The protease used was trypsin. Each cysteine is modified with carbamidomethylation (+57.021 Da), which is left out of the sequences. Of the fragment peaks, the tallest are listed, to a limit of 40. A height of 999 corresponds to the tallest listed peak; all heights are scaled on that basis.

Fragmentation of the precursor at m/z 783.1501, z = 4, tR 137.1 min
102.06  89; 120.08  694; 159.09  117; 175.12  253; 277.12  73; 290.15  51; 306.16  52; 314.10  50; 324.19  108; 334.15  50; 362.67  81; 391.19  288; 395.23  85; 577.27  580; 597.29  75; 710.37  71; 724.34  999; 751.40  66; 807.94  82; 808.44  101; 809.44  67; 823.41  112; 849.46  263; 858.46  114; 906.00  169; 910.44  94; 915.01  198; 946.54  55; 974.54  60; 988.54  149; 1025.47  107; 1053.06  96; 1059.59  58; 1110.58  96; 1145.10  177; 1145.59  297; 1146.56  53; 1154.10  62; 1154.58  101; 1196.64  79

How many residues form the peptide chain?
27 residues in total.

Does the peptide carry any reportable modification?
Yes. What should be reported: cyclisation to pyroglutamate on the N-terminus.

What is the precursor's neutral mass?
The m/z less the proton mass (1.00728), all multiplied by 4, is 3128.571 Da.

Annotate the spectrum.
E immonium: 102.06
F immonium: 120.08
W immonium: 159.09
y1: 175.12
int. FE: 277.12
y2: 290.15
int. FW-CO: 306.16
b3: 324.19
int. FW: 334.15
y5^2: 362.67
y3: 391.19
b4: 395.23
y4: 577.27
b6: 597.29
b7: 710.37
y5: 724.34
b14^2: 751.40
b15^2: 807.94
b15^2+i: 808.44
b8: 809.44
y6: 823.41
b16-H2O^2: 849.46
b16^2: 858.46
b17-H2O^2: 906.00
y7: 910.44
b17^2: 915.01
b18^2: 988.54
y8: 1025.47
b19^2: 1053.06
b10: 1059.59
b20^2: 1110.58
b21-NH3^2: 1145.59
b21^2: 1154.10
b11: 1196.64

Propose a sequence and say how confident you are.
[Gln->pyro-Glu]-QVIASDLVLHHPHALTLFEDSVFWTDR 0.99

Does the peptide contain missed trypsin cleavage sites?
Missed sites: 0.

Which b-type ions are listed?
b3, b4, b6, b7, b8, b10, b11, b14, b15, b16, b17, b18, b19, b20 and b21.

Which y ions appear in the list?
y1, y2, y3, y4, y5, y6, y7 and y8.